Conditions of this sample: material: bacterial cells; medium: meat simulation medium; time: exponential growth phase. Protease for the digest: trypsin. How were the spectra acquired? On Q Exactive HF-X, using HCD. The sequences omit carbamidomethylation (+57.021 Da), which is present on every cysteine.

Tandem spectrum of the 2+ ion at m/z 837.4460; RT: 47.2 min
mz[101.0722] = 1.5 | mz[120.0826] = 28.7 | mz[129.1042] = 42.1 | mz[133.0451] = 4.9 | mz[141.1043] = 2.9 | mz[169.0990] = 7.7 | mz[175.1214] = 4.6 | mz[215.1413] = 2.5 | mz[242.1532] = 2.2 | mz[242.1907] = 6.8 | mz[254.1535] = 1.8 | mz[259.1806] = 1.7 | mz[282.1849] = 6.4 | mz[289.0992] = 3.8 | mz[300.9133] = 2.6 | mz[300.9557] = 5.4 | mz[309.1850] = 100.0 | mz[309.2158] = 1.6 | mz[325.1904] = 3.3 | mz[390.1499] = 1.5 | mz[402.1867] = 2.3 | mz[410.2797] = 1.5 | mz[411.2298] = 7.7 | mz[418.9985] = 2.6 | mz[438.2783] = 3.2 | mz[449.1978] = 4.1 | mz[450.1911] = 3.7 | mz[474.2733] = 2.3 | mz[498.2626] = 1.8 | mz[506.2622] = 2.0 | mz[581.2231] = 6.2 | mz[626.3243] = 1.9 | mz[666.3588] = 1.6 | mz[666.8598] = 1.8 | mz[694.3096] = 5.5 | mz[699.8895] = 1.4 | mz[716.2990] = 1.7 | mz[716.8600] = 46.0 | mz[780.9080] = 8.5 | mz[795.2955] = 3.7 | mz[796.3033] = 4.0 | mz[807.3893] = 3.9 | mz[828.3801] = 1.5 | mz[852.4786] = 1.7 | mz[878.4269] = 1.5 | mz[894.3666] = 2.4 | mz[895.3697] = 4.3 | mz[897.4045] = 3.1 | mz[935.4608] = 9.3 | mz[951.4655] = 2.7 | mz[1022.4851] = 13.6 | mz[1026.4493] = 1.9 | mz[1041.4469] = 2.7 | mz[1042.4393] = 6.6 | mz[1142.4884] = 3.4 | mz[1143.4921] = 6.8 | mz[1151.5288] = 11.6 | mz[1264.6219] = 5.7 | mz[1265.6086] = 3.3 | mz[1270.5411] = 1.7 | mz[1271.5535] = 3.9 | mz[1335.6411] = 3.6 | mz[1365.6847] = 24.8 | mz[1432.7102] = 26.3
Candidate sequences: {"IKPALESGALLMCDR": "strong"}
Modifications: only the fixed ones; Calculated monoisotopic mass: 1672.8640 Da; Precursor mass error: +8.0 ppm; Bond coverage: 13 of 14; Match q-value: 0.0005; From protein: Thymidylate kinase (tmk, A0AAW9JV13); Location: 83-97; Residues whose order the peaks leave open: C13-D14
Marked peaks:
- 716.8600: y13 2+
- 1432.7102: y13
- 1022.4851: y9
- 1151.5288: y10
- 935.4608: y8
- 780.9080: y14 2+
- 411.2298: int(PALE)
- 242.1907: b2
- 282.1849: int(PAL)
- 581.2231: y4
- 1264.6219: y11
- 694.3096: y5
- 133.0451: imm(C(cam))
- 175.1214: y1
- 807.3893: y6
- 450.1911: y3
- 1335.6411: y12
- 242.1532: int(GAL)
- 498.2626: int(PALES)
- 410.2797: b4
- 878.4269: y7